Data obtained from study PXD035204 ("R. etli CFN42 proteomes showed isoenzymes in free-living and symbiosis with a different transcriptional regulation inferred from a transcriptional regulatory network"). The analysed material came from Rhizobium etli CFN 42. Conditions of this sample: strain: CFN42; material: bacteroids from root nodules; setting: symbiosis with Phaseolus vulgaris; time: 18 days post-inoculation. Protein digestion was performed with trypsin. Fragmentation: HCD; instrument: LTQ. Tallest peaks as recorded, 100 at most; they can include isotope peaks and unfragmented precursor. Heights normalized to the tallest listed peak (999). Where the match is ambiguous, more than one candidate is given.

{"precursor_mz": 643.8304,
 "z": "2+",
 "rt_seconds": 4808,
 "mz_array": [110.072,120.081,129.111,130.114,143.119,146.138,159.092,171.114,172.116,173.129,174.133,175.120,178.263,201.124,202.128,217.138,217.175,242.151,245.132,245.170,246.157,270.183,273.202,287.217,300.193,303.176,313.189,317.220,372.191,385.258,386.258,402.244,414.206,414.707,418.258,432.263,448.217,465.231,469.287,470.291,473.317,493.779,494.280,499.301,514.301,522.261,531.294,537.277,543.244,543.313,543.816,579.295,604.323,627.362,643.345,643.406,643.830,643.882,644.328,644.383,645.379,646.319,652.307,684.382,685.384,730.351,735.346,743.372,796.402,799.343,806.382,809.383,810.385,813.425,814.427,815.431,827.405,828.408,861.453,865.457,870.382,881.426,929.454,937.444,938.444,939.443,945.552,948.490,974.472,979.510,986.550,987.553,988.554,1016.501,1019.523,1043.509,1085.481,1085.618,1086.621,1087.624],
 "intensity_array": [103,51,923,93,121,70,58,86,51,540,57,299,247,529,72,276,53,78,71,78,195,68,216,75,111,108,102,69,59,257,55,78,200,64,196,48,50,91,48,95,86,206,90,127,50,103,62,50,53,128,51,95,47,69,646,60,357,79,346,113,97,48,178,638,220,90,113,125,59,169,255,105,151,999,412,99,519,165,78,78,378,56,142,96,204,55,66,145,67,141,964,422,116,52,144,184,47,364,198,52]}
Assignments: 120.08 (immonium F), 143.12 (a2), 171.11 (b2), 175.12 (y1), 242.15 (b3), 313.19 (b4), 414.21 (y8++), 414.71 (y8++ 13C), 643.83 (prec++), 644.33 (prec++ 13C), 730.35 (y7), 810.39 (y8-NH3), 827.41 (y8), 828.41 (y8 13C), 974.47 (y9)
Ranking:
1. GLAAFPPSGEQGR	90%
Modified residues: none | Calculated mass: 1285.6415 Da | Precursor error: +3.7 ppm | Intensity explained: 16% | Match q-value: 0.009 | Taxon: Rhizobium etli | Neutral mass: 1285.646 Da